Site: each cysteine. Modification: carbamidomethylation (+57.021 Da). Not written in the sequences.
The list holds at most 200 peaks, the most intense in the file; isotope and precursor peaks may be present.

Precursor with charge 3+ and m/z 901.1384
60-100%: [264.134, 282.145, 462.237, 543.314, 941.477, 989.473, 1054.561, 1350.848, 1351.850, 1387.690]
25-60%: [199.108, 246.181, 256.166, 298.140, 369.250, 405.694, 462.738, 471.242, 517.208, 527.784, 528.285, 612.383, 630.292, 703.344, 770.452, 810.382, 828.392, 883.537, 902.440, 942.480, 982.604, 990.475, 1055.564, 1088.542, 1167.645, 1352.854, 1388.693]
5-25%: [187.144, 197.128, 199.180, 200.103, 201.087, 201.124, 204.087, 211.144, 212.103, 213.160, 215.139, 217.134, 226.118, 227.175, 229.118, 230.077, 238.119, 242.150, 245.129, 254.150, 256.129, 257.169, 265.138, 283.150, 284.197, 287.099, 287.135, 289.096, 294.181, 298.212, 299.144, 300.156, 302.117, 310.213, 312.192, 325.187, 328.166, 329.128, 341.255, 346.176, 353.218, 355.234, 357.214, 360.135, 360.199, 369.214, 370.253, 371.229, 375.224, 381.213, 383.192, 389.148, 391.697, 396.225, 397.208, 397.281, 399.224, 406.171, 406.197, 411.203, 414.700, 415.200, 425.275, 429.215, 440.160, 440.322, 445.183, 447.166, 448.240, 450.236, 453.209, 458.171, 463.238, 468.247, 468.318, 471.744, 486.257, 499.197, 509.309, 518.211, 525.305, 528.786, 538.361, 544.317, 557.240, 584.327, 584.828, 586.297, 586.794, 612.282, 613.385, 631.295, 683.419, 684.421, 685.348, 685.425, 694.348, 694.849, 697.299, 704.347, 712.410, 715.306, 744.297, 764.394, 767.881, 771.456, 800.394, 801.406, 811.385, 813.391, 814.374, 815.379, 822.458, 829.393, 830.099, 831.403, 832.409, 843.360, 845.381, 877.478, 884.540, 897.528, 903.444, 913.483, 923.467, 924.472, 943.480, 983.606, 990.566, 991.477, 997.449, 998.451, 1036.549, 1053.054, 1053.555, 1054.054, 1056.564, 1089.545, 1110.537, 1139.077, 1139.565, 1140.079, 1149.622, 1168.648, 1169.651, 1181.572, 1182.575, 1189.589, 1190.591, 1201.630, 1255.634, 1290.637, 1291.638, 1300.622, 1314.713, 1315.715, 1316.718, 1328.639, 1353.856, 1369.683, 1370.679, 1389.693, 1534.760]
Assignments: y2 +VK at 246.181, y3 +E at 375.224, y5 +PA at 543.314, y6 +C at 703.344, y7 +Q at 831.403, y9 +SA at 989.473, y10 +V at 1088.542, y11 +T at 1189.589, y12 +T at 1290.637, y13 +P at 1387.690, y13^2+ at 694.348, y14 +F at 1534.760, y14^2+ at 767.881, y19^2+ at 1036.549, b2 +IP at 211.144, b6 at 630.292, b8 +PT at 828.392, b9 +I at 941.477, b10 +L at 1054.561, b11 +L at 1167.645, b12 +F at 1314.713, y3-18 at 357.214, y5-18 at 525.305, y7-18 at 813.391, y7-17 at 814.374, y11-18^2+ at 586.297, y13-18 at 1369.683, y13-18^2+ at 685.348, b6-18 at 612.282, b8-64 at 764.394, b8-18 at 810.382, b9-64 at 877.478, b9-18 at 923.467, b10-64 at 990.566, a8 at 800.394, a9 at 913.483, int(PTT-18) at 282.145, int(SAQ) at 287.135, int(PTI-18) at 294.181, int(PAE) at 298.140, int(PTT) at 300.156, int(PGM[Oxidation]) at 302.117, int(PTI) at 312.192, int(FPT-18) at 328.166, int(CPA) at 329.128, int(FPT) at 346.176, int(AQC) at 360.135, int(PGM[Oxidation]S) at 389.148, int(PAEV) at 397.208, int(PTTV) at 399.224, int(PTIL) at 425.275, int(SAQC) at 447.166, int(CPAE) at 458.171, int(PTTVS) at 486.257, int(PGM[Oxidation]SQ) at 517.208, int(PTILL) at 538.361, int(PTILLF) at 685.425, int(PTT-18) iso1 at 283.150, int(PAE) iso1 at 299.144, int(PGM[Oxidation]SQ) iso1 at 518.211, y5 iso1 at 544.317, y11-18^2+ iso1 at 586.794, b6 iso1 at 631.295, y13^2+ iso1 at 694.849, y6 iso1 at 704.347, b8-18 iso1 at 811.385, y7-17 iso1 at 815.379, b8 iso1 at 829.393, y7 iso1 at 832.409, b9-18 iso1 at 924.472, b9 iso1 at 942.480, b9 iso2 at 943.480, y9 iso1 at 990.475, y9 iso2 at 991.477, b10 iso1 at 1055.564, b10 iso2 at 1056.564, y10 iso1 at 1089.545, b11 iso1 at 1168.648, b11 iso2 at 1169.651, y11 iso1 at 1190.591, y12 iso1 at 1291.638, b12 iso1 at 1315.715, b12 iso2 at 1316.718, y13-18 iso1 at 1370.679, y13 iso1 at 1388.693, y13 iso2 at 1389.693
First choice: IPGM[Oxidation]SQPTILLFPTTVSAQCPAEVK
Estimated probability: 98%
Not ruled out: none close
Chemical formula: C120H197N29O37S2
Monoisotopic mass: 2700.3867 Da
Precursor error: +2.5 ppm
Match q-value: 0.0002
Neutral mass: 2700.393 Da
Order not fixed by the main ion series: I1-P2, G3-Q6, P7-T8, S17-A18, P21-A22, V24-K25

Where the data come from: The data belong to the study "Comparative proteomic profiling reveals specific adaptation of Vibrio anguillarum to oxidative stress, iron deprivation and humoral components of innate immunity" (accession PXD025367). Sample details: organism: Vibrio anguillarum. The sample was digested using trypsin. Spectra were recorded on Q Exactive using HCD fragmentation.